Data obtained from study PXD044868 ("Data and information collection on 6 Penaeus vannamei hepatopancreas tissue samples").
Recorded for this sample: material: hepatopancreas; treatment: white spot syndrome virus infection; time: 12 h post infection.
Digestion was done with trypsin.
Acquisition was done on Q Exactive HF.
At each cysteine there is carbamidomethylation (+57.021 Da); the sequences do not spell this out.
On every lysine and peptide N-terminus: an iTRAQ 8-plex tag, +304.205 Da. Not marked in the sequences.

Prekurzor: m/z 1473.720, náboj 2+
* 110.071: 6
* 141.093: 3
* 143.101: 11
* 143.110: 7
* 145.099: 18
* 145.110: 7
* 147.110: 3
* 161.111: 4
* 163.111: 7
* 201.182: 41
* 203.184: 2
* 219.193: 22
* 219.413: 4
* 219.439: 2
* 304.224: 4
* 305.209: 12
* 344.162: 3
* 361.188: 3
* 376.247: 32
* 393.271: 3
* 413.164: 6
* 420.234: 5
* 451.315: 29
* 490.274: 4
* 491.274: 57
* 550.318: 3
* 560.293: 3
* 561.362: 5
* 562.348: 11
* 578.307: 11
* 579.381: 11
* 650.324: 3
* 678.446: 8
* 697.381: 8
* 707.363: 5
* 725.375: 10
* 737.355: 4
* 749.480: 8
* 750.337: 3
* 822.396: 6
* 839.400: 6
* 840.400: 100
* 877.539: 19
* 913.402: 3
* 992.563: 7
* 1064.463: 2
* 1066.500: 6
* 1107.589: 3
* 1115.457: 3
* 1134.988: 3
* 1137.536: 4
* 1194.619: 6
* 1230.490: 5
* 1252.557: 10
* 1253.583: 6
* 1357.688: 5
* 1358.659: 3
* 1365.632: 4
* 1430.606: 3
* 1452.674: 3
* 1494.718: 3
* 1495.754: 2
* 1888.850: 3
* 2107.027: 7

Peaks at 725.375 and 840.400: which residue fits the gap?
Difference 115.025, in line with aspartate (D) (residue mass 115.027).

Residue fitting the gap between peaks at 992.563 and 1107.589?
The spacing of 115.026 matches aspartate (D), whose residue mass is 115.027.

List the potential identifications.
ADSFDPEADLSHYSDDGAAVQK [99%]

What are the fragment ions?
451.315  y1 +K
579.381  y2 +Q
678.446  y3 +V
749.480  y4 +A
877.539  y6 +GA
992.563  y7 +D
1107.589  y8 +D
1194.619  y9 +S
1357.688  y10 +Y
2107.027  y17
376.247  b1 +A
491.274  b2 +D
578.307  b3 +S
725.375  b4 +F
840.400  b5 +D
1066.500  b7 +PE
1137.536  b8 +A
1252.557  b9 +D
1365.632  b10 +L
1452.674  b11 +S
1134.988  b19^2
561.362  y2-18
562.348  y2-17
560.293  b3-18
707.363  b4-18
822.396  b5-18
550.318  a3
697.381  a4
413.164  internal-DPEA
110.071  immonium H
305.209  tag ion

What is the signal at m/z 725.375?
The peak at m/z 725.375 is b4: the first 4 residues (ADSF), charge 1+.

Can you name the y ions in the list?
y1, y2, y3, y4, y6, y7, y8, y9, y10 and y17.